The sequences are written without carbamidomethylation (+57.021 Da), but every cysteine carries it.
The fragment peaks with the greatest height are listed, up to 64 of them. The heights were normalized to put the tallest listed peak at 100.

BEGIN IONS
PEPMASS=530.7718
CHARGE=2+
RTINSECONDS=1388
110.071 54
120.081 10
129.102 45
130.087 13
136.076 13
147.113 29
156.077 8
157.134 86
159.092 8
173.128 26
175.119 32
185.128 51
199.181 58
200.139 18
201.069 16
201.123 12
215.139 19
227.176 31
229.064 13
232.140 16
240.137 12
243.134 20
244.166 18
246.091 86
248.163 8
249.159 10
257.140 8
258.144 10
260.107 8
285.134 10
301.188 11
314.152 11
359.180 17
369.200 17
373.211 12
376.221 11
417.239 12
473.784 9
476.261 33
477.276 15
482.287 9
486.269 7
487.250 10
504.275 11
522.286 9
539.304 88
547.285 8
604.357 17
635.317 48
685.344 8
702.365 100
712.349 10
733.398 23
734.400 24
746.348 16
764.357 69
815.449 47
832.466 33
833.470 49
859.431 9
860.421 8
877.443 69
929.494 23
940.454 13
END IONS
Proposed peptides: {"MNLYGLHGR": "99%"}
Modifications: none
Formula: C46H73N15O12S
Precursor mass error: +0.6 ppm
Matched intensity: 32%
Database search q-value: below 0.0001
Residues the ladder does not order: none
Annotated peaks: immonium H 110.071, immonium Y 136.076, y1 175.119, b2-NH3 229.064, y2 232.140, b2 246.091, y3 369.200, y4 482.287, y5 539.304, y6-NH3 685.344, y6 702.365, y7 815.449, y8 929.494
Likely interfering peptide: ALLEMQQTK [z=2] - y1 147.113, b2 185.128, y2 248.163, y3 376.221, y4 504.275, y5 635.317, y6 764.357, y7 877.443

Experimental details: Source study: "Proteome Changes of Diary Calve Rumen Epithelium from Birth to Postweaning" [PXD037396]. Organism: Bos taurus. The sample: strain: Holstein; material: rumen epithelium. The proteins were cleaved with trypsin. Peptides were fragmented with HCD and the spectra were recorded on Q Exactive HF.